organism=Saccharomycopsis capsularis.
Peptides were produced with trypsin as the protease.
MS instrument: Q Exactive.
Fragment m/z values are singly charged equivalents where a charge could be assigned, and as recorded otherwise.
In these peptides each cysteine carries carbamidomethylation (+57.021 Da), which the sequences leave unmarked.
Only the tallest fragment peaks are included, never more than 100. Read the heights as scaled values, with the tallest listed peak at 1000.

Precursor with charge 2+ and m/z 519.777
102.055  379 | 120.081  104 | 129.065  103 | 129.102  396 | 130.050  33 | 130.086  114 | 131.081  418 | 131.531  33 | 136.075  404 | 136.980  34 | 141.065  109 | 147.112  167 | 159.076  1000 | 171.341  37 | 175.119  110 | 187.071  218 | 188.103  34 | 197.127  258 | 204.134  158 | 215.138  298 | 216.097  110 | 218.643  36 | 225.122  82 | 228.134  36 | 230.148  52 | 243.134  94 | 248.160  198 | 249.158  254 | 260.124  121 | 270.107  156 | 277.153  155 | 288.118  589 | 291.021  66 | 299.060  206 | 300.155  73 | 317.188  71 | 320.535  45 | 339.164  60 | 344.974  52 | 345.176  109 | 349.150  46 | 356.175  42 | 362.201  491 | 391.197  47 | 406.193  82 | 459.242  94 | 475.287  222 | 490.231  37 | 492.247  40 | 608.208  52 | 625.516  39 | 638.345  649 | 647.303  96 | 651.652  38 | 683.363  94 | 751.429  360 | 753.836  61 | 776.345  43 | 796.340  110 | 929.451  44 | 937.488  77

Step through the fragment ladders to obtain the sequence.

At charge 2+, a precursor m/z of 519.777 gives a neutral mass of 1037.539 Da.

Take water plus a proton (19.018) as the start and read the y series from the C-terminus:
y1 147.112: +128.094 = K
y2 248.160: +101.048 = T
y3 362.201: +114.041 = N
y4 475.287: +113.086 = L/I
y5 638.345: +163.058 = Y
y6 751.429: +113.084 = L/I
y8 937.488: +186.059 = maybe A + D, or E + G; order not shown
The whole peptide (MH+) lies 101.06 above the last y ion, matching T

b-ion ladder, read starting at the N-terminus, from a single proton (1.007):
b2 159.076: +158.069 = maybe A + S, or G + T; order not shown
b3 288.118: +129.042 = E

Between the cleavages of b 159.076 and y 937.488, by the precursor mass: 57.01 = G

The peptide comes out as TGELYLNTK, calculated mass 1037.539 Da. Note that the steps do not separate L from I.

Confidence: very strong, 99%
Peaks accounted for: y1 (147.112), y2 (248.160), y3 (362.201), y4 (475.287), y5 (638.345), y6 (751.429), y8 (937.488), b2 (159.076), b3 (288.118), y1-H2O (129.102), y1-NH3 (130.086), y2-H2O (230.148), y3-NH3 (345.176), b2-H2O (141.065), b3-H2O (270.107), a2 (131.081), a3 (260.124), GE internal (187.071), NT-CO internal (188.103), EL-CO internal (215.138), NT internal (216.097), EL-H2O internal (225.122), LN internal (228.134), EL internal (243.134), LY-CO internal (249.158), LY internal (277.153), GEL internal (300.155), YLN internal (391.197), ELY internal (406.193), imm E (102.055), imm Y (136.075)